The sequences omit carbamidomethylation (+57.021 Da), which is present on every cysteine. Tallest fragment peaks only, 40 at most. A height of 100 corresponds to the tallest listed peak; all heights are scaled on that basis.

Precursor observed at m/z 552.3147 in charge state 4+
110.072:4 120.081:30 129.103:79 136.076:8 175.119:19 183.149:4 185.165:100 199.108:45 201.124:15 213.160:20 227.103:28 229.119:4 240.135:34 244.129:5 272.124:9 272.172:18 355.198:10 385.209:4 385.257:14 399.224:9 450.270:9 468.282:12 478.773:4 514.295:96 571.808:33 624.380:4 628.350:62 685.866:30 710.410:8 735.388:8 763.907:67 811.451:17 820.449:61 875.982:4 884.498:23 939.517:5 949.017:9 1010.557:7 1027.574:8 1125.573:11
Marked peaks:
- 175.119: y1
- 272.172: y2
- 385.257: y3
- 478.773: y7^2+
- 1027.574: y8
- 514.295: y8^2+
- 571.808: y9^2+
- 628.350: y10^2+
- 685.866: y11^2+
- 763.907: y13^2+
- 820.449: y14^2+
- 884.498: y15^2+
- 949.017: y16^2+
- 213.160: b2
- 710.410: y5-NH3
- 811.451: y6-NH3
- 939.517: y7-NH3
- 1010.557: y8-NH3
- 1125.573: y9-NH3
- 875.982: y15-NH3^2+
- 185.165: a2
- 199.108: internal PE-CO
- 201.124: internal DL-CO
- 227.103: internal PE
- 229.119: internal DL
- 272.124: internal GVD
- 355.198: internal PEK
- 385.209: internal LGVD
- 468.282: internal LPEK
Best hit: VLPEKLGVDLDAQTWRIPR
Estimated confidence: 99%
Elemental formula: C100H164N28O28; Theoretical neutral mass: 2205.2270 Da; Cleavages seen: 13 of 18; From protein: Trifunctional purine biosynthetic protein adenosine-3 (GART, P22102); Residues: 693-711; Protein's organism: Homo sapiens; Precursor neutral mass: 2205.230 Da; Order taken from the database: V1-L2, G7-V8, Q13-R16

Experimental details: Species of origin: Homo sapiens. The sample: material: peripheral blood mononuclear cells; treatment: inflammatory stimulation; extract: cytoplasmic protein fraction; method: Q Exactive, shotgun LC-MS/MS. enzyme=trypsin. Fragmentation = HCD.